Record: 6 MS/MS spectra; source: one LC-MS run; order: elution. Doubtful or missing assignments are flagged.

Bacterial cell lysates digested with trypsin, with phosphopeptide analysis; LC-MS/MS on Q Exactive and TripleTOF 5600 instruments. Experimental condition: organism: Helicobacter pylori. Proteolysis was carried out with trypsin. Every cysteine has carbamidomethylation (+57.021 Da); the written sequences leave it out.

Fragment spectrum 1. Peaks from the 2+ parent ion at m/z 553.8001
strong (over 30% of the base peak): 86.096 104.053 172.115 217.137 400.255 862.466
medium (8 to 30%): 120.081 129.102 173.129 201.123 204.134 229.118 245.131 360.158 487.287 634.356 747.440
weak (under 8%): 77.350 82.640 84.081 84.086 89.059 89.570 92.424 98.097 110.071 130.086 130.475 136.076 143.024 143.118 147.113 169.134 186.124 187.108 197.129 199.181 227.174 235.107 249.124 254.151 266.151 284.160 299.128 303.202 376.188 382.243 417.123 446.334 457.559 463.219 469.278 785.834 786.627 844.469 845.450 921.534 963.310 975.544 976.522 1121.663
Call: MLDLFSPVGK (confident, 99%)
Mass error: +1.3 ppm
Bonds covered: 9 of 9
Order not fixed by the main ion series: none
Marked peaks: 147.113 [y(1)+], 204.134 [y(2)+], 303.202 [y(3)+], 400.255 [y(4)+], 487.287 [y(5)+], 634.356 [y(6)+], 747.440 [y(7)+], 862.466 [y(8)+], 975.544 [y(9)+], 245.131 [b(2)+], 360.158 [b(3)+], 129.102 [y(1)-H2O+], 130.086 [y(1)-NH3+], 186.124 [y(2)-H2O+], 187.108 [y(2)-NH3+], 382.243 [y(4)-H2O+], 469.278 [y(5)-H2O+], 217.137 [a(2)+], 169.134 [PV-CO internal], 197.129 [PV internal], 201.123 [LD-CO internal], 229.118 [LD internal], 235.107 [FS internal], 254.151 [PVG internal], 266.151 [SPV-H2O internal], 284.160 [SPV internal], 376.188 [DLF internal], 463.219 [DLFS internal], 84.081 [imm(K-NH3)], 86.096 [imm(L/I)], 104.053 [imm(M)], 120.081 [imm(F)]

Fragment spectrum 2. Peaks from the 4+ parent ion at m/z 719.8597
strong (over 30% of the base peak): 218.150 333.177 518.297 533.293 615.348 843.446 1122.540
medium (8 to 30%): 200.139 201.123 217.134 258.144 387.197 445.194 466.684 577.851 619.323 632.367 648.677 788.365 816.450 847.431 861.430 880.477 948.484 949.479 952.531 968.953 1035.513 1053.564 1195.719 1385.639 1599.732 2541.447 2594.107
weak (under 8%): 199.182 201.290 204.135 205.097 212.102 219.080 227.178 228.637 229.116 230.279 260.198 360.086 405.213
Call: KFELPPMVSVNDSNHETAFTVSIDAK (probable, 90%)
Mass error: +1.2 ppm
Bonds covered: 9 of 25
Order not fixed by the main ion series: K1-E3, P6-M7, V8-A18, F19-T20, S22-I23, A25-K26
Marked peaks: 218.150 [y(2)+], 333.177 [y(3)+], 533.293 [y(5)+], 632.367 [y(6)+], 880.477 [y(8)+], 405.213 [b(3)+], 518.297 [b(4)+], 615.348 [b(5)+], 843.446 [b(7)+], 200.139 [y(2)-H2O+], 201.123 [y(2)-NH3+], 258.144 [y(5)-H2O++], 1122.540 [y(21)-H2O++], 229.116 [ID internal]

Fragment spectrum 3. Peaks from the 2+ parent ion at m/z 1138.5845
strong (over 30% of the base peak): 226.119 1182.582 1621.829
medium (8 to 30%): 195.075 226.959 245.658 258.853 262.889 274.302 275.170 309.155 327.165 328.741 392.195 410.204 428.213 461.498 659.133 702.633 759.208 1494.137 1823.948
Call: LNPQTTPQTIATYGLSWEQK (possible, 60%); alternatively something unlisted (possible, 40%)
Marked peaks: 275.170 [y(2)+], 1182.582 [y(10)+], 1621.829 [y(14)+], 1823.948 [y(16)+], 309.155 [PQT-H2O internal], 327.165 [PQT internal], 428.213 [PQTT internal]

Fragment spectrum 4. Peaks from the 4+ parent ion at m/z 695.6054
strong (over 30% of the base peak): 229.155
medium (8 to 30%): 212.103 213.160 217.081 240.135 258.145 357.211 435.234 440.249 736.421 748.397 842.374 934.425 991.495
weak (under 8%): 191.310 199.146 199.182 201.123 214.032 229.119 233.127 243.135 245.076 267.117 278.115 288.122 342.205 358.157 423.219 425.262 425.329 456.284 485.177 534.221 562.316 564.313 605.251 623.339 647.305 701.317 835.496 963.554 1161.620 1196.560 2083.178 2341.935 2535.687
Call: ASVVVIIDEVDSNNYGLGGESVHHLR (probable, 90%)
Mass error: -0.4 ppm
Bonds covered: 7 of 25
Order not fixed by the main ion series: A1-V3, I6-Y15, G16-L17, G18-V22, H24-R26
Marked peaks: 425.262 [y(3)+], 562.316 [y(4)+], 991.495 [y(9)+], 1161.620 [y(11)+], 258.145 [b(3)+], 357.211 [b(4)+], 456.284 [b(5)+], 240.135 [b(3)-H2O+]

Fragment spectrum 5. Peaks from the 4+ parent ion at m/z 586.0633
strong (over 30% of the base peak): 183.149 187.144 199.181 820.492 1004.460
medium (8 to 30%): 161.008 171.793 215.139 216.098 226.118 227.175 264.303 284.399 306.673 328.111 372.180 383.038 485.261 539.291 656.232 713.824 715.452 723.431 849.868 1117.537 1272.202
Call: LIEELIANSQLIANEEEREK (possible, 60%); alternatively something unlisted (possible, 40%)
Marked peaks: 1004.460 [y(8)+], 1117.537 [y(9)+], 227.175 [b(2)+], 485.261 [b(4)+], 199.181 [a(2)+]

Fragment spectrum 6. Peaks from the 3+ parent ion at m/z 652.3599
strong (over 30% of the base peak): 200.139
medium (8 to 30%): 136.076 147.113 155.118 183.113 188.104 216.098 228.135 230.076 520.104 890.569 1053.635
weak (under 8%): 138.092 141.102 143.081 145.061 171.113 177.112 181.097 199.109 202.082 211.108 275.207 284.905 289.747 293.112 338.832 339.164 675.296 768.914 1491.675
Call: NLNTPTNFYELILFKK (probable, 90%)
Mass error: +0.8 ppm
Bonds covered: 5 of 15
Order not fixed by the main ion series: N1-L2, N3-F8, E10-F14
Marked peaks: 147.113 [y(1)+], 275.207 [y(2)+], 890.569 [y(7)+], 1053.635 [y(8)+], 228.135 [b(2)+], 211.108 [b(2)-NH3+], 200.139 [a(2)+], 171.113 [TP-CO internal], 181.097 [TP-H2O internal], 188.104 [NT-CO internal], 199.109 [TP internal], 216.098 [NT internal], 293.112 [YE internal], 136.076 [imm(Y)]